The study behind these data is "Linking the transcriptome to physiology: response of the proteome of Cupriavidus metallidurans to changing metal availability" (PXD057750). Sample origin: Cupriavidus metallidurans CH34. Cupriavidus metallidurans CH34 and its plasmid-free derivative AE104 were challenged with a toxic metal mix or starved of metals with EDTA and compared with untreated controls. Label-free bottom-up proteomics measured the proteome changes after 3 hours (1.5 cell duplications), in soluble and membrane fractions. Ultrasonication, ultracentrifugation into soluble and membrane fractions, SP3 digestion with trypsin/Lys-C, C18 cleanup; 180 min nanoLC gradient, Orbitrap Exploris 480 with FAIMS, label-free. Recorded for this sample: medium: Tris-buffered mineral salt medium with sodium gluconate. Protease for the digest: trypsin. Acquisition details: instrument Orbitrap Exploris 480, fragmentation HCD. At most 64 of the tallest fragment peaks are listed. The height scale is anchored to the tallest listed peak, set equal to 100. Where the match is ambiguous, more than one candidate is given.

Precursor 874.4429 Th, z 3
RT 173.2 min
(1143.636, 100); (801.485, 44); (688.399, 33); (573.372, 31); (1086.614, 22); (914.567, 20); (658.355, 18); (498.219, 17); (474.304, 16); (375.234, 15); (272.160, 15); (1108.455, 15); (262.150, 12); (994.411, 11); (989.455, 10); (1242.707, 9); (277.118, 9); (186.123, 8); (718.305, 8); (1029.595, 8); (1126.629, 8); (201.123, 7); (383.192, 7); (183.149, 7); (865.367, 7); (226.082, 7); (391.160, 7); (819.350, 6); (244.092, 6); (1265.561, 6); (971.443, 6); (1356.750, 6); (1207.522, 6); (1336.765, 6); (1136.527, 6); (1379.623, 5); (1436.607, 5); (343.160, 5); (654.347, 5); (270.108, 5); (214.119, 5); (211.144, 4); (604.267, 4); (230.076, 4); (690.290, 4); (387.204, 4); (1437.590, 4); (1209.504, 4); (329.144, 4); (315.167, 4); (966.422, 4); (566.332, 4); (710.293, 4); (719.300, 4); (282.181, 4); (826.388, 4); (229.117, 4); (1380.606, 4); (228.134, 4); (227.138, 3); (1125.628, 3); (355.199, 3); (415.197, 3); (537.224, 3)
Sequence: AVTPN[Deamidated]GIDGYFENVGGDILDVVLSR
Reliability: 0.95
Formula: C116H181N29O40; Calculated mass: 2620.3021 Da; Matched intensity: 74%; Cleavages seen: 17 of 24; Species: Cupriavidus metallidurans; Neutral mass: 2620.307 Da
Annotated peaks:
(1143.636, 100) y11; (801.485, 44) y7; (688.399, 33) y6; (573.372, 31) y5; (1086.614, 22) y10; (914.567, 20) y8; (658.355, 18) n/a; (498.219, 17) internal PN[Deamidated]GID; (474.304, 16) y4; (375.234, 15) y3; (272.160, 15) b3; (1108.455, 15) n/a; (262.150, 12) y2; (994.411, 11) n/a; (989.455, 10) b10; (1242.707, 9) y12; (277.118, 9) internal FE; (186.123, 8) internal NV-CO; (718.305, 8) n/a; (1029.595, 8) y9; (1126.629, 8) n/a; (201.123, 7) internal VT; (383.192, 7) internal PN[Deamidated]GI; (183.149, 7) n/a; (865.367, 7) n/a; (226.082, 7) internal EN-H2O; (391.160, 7) internal FEN; (819.350, 6) n/a; (244.092, 6) internal EN; (1265.561, 6) b12; (971.443, 6) b10-H2O; (1356.750, 6) y13; (1207.522, 6) n/a; (1336.765, 6) n/a; (1136.527, 6) b11; (1379.623, 5) b13; (1436.607, 5) n/a; (343.160, 5) internal ENV; (654.347, 5) b7; (270.108, 5) internal PN[Deamidated]G; (214.119, 5) internal NV; (211.144, 4) n/a; (604.267, 4) n/a; (230.076, 4) internal GGD; (690.290, 4) n/a; (387.204, 4) n/a; (1437.590, 4) n/a; (1209.504, 4) n/a; (329.144, 4) internal VGGD; (315.167, 4) n/a; (966.422, 4) n/a; (566.332, 4) n/a; (710.293, 4) n/a; (719.300, 4) n/a; (282.181, 4) n/a; (826.388, 4) b9; (229.117, 4) internal ID; (1380.606, 4) n/a; (228.134, 4) n/a; (227.138, 3) n/a; (1125.628, 3) y11-H2O; (355.199, 3) n/a; (415.197, 3) n/a; (537.224, 3) n/a